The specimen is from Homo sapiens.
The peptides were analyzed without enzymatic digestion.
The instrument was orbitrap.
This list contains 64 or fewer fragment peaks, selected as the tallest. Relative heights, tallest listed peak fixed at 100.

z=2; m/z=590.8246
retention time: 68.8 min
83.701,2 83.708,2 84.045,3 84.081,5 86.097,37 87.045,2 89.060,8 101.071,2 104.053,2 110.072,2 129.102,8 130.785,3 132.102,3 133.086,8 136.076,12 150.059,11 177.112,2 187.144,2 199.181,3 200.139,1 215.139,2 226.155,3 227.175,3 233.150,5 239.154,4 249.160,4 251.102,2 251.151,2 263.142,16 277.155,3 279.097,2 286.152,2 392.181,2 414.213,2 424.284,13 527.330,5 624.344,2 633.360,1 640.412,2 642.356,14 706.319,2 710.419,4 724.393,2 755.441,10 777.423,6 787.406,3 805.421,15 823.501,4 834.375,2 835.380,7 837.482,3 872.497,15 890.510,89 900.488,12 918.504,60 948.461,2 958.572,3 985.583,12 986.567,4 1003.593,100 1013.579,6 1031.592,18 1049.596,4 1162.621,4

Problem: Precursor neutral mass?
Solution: 1179.635 Da; that is (m/z − 1.00728) times 2.

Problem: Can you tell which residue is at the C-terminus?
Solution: Methionine (M)

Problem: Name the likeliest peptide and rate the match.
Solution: ERIKDYLLM
Posterior probability: 0.99

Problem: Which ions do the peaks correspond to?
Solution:
150.06  y1
263.14  y2
286.15  b2
527.33  b4
642.36  b5
805.42  b6
918.50  b7
1031.59  b8
624.34  b5-H2O
787.41  b6-H2O
900.49  b7-H2O
1013.58  b8-H2O
777.42  a6
890.51  a7
1003.59  a8
392.18  DYL internal
84.05  imm(E-H2O)
84.08  imm(K-NH3)
86.10  imm(L/I)
104.05  imm(M)
136.08  imm(Y)

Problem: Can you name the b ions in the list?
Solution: b2, b4, b5, b6, b7 and b8.

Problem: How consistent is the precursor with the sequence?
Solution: The error is +2.1 ppm, given a calculated m/z of 590.8234.

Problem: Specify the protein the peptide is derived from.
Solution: 26S proteasome regulatory subunit 4 (PSMC1, P62191), residues 66 to 74.

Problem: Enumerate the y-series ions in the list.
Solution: y1 and y2.